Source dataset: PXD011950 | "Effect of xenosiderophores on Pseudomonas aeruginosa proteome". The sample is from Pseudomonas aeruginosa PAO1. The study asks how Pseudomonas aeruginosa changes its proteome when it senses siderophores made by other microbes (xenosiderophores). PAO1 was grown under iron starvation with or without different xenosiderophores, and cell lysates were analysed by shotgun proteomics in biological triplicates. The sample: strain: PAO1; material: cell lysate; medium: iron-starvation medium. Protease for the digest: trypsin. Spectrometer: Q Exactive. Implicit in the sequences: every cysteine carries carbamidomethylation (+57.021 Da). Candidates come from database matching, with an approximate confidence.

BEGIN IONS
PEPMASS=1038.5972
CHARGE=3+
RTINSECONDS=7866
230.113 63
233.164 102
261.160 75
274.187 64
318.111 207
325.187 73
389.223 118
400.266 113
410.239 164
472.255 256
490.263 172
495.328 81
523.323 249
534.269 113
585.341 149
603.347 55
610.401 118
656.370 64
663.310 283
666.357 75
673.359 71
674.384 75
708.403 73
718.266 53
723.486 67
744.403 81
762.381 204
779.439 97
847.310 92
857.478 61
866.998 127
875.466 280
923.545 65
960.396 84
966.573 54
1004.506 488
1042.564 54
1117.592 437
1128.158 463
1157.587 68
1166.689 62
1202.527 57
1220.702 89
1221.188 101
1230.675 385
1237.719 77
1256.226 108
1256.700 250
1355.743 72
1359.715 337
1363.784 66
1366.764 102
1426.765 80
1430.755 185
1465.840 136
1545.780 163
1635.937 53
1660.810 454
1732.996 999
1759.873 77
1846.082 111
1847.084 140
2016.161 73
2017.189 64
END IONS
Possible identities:
1) FIQTIAGQPAAGLLPGIVEASLNELPIPKR | 0.99
Mods: none | Monoisotopic mass: 3112.7649 Da | Precursor mass error: +1.6 ppm | Bonds covered: 18 of 29 | From protein: Glycine--tRNA ligase beta subunit (glyS, Q9I7B8) | Location: 114-143 | Residues whose order the peaks leave open: F1-I2, G7-Q8, P9-A11, G12-L13, G16-I17, S21-L22, N23-E24, P26-I27, P28-R30
Identified fragments:
230.113  internal-QT
233.164  a2
261.160  b2
389.223  b3
400.266  y3
410.239  internal-PAAGL
472.255  b4-H2O
490.263  b4
523.323  internal-PAAGLL
585.341  b5-H2O
603.347  b5
610.401  y5
656.370  b6-H2O
674.384  b6
723.486  y6
866.998  y16++
923.545  y17++
966.573  y8
1128.158  y22++
1166.689  y10
1220.702  y24++
1237.719  y11
1256.226  y25++
1363.784  b14-H2O
1366.764  y12
1465.840  y13
1635.937  y15
1732.996  y16
1846.082  y17
1847.084  y17 isotope
2016.161  y19
Apparently also in the isolation window: ADMVDDAELLELVEMEVR [z=2] - y2 274.187, b3 318.111, y4 534.269, y5 663.310, b7 718.266, y6 762.381, b8 847.310, y7 875.466, b9 960.396, y8 1004.506, y9 1117.592, b11 1202.527, y10 1230.675, y11 1359.715, y12 1430.755, y13 1545.780, y14 1660.810, y15 1759.873